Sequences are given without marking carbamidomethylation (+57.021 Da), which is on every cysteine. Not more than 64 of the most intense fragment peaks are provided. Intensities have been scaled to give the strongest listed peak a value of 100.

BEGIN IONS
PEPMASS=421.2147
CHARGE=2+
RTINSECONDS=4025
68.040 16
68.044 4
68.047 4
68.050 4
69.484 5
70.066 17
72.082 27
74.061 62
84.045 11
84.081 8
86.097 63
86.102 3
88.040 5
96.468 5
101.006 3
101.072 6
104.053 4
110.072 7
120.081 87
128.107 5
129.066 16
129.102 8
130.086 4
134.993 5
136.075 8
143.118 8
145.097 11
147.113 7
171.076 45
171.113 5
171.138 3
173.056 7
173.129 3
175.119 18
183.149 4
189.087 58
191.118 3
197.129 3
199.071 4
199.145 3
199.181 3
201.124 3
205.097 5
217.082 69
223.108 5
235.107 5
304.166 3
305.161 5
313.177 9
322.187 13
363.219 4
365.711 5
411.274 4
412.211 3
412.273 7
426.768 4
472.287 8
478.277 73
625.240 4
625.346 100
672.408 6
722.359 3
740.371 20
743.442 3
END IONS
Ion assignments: immonium V = 72.082, a1 = 74.061, immonium D = 88.040, immonium F = 120.081, y1 = 175.119, a2 = 189.087, b2-H2O = 199.071, int(FG) = 205.097, b2 = 217.082, int(FGV) = 304.166, y2-NH3 = 305.161, y5++ = 313.177, y2 = 322.187, p-H2O++ = 412.211, y4 = 478.277, y5 = 625.346, y6-H2O = 722.359, y6 = 740.371
Call: TDFGVFR
Estimated confidence: highly likely, 95%
Monoisotopic mass: 840.4130 Da | Intensity explained: 60% | Bonds covered: 5 of 6 | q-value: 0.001 | Source protein: Large ribosomal subunit protein mL44 (WBGene00102745, A0A2A6BW06) | Position in protein: 597-603 | Observed mass: 840.415 Da | Stretches of unproven order: G4-V5

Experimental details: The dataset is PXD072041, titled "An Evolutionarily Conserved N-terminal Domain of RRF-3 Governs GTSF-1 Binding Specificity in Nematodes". The study's record names Caenorhabditis briggsae and Pristionchus pacificus. Conditions of this sample: material: whole animals (gravid adults); genotype: wild type; treatment: IgG control (rabbit IgG); time: adult; extract: immunoprecipitation. The proteins underwent trypsin digestion. The peptide ions were fragmented by HCD; the mass spectrometer was Q Exactive Plus.